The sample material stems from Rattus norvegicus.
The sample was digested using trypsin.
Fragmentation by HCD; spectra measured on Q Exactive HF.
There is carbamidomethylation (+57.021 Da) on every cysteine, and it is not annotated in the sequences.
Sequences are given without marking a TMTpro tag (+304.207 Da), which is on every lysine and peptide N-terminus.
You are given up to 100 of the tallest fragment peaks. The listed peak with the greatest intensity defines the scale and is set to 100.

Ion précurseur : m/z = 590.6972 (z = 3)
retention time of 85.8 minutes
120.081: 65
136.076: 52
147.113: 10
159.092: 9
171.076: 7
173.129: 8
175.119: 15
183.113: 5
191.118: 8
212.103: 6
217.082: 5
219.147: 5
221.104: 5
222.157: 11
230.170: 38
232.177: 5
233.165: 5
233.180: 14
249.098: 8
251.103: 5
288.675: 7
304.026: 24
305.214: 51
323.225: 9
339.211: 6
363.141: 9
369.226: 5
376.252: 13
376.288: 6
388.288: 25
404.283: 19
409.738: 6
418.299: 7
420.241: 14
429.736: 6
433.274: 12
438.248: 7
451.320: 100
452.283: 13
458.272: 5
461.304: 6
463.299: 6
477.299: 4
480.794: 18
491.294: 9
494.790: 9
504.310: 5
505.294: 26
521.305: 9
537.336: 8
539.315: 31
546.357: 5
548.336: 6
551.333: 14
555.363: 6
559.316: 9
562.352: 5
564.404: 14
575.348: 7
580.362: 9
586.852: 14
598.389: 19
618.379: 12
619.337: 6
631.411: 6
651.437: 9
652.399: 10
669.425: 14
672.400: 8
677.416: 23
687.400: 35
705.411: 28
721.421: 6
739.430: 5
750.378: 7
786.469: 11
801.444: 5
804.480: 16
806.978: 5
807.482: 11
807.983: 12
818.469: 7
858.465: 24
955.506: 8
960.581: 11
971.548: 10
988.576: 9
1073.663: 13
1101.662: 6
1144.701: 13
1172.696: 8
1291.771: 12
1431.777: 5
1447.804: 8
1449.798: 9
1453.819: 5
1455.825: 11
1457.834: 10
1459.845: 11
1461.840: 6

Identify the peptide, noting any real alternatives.
DRLEGLLAFK
Probability: 99%

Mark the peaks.
451.32 [y1+] | 120.08 [immonium F] | 305.21 [intact tag] | 858.47 [b5-NH3+] | 598.39 [y2+] | 586.85 [b8++] | 420.24 [b1+] | 551.33 [b7++] | 669.43 [y3+] | 1144.70 [a8+] | 1073.66 [a7+] | 960.58 [a6+] | 971.55 [b6-NH3+] | 652.40 [y3-NH3+] | 559.32 [b2-NH3+] | 494.79 [b6++] | 988.58 [b6+] | 1172.70 [b8+] | 672.40 [b3-NH3+] | 288.68 [b2++] | 818.47 [b4+] | 438.25 [b5++] | 1101.66 [b7+] | 409.74 [b4++] | 429.74 [b5-NH3++] | 801.44 [b4-NH3+]

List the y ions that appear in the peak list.
y1, y2 and y3.

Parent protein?
Methylglutaconyl-CoA hydratase, mitochondrial (Auh, F1LU71), residues 296 to 305.

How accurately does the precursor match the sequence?
The m/z calculates to 590.6972, so the error is +0.1 ppm.

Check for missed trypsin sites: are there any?
1 left uncut: after R2.